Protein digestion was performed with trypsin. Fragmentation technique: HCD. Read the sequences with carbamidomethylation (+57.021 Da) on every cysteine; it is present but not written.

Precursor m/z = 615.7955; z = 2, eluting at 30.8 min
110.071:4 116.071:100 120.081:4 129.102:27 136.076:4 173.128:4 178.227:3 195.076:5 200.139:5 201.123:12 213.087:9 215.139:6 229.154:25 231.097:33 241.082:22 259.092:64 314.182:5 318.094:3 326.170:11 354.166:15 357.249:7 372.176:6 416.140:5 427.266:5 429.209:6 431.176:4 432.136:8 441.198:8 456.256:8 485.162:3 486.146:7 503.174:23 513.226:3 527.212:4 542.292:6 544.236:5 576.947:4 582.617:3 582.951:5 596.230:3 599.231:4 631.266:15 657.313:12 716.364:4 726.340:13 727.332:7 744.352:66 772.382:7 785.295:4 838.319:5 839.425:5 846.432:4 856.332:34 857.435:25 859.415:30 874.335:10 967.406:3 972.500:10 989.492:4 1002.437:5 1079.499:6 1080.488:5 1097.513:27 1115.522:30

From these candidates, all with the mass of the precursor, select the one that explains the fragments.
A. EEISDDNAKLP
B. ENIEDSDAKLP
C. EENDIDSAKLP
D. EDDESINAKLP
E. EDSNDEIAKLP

A. The number of matched b and y ions is 11 for A, 6 for B, 8 for C, 6 for D and 6 for E.

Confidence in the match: firm, 99%
Ion assignments:
116.071 → y1
173.128 → int(IS-CO)
200.139 → int(AK)
201.123 → int(IS)
229.154 → y2
231.097 → a2
241.082 → b2-H2O
259.092 → b2
314.182 → int(NAK)
318.094 → int(SDD)
354.166 → b3-H2O
357.249 → y3
372.176 → b3
416.140 → int(DDNA)
427.266 → int(NAKL)
429.209 → int(DNAK)
431.176 → int(ISDD)
432.136 → int(SDDN)
441.198 → b4-H2O
772.382 → y7
785.295 → b7-H2O
856.332 → b8-H2O
859.415 → y8
874.335 → b8
972.500 → y9
1002.437 → b9
1097.513 → b10-H2O
1115.522 → b10